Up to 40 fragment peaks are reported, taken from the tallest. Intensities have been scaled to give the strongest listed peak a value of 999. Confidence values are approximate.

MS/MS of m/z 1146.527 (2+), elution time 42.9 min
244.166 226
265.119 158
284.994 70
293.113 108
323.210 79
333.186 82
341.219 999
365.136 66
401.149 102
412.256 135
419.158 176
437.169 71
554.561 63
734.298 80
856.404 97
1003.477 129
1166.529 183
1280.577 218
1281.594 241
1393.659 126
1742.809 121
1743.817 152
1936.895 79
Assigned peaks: y2 +PK = 244.166, y3 +P = 341.219, y4 +A = 412.256, y8 = 856.404, y9 +F = 1003.477, y10 +Y = 1166.529, y11 +N = 1280.577, y12 +L = 1393.659, y15 +SDF = 1742.809, b2 +EY = 293.113, b4 +SG = 437.169, y3-H2O = 323.210, b4-H2O = 419.158, b7-H2O = 734.298, a2 = 265.119, y15 iso1 = 1743.817
ID: EYSGLSDFLNYFEEGEAPPK - 0.99
Mods: none
Elemental formula: C105H146N22O36
Observed mass: 2291.039 Da

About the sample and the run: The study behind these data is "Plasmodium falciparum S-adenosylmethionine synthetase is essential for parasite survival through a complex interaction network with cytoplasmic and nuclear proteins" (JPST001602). The sample: organism: Plasmodium falciparum; strain: NF54; extract: streptavidin pull-down of biotinylated proteins; method: nanoLC-MS/MS Orbitrap Exploris 480 DDA positive mode. For digestion, trypsin was used. Acquired with HCD fragmentation.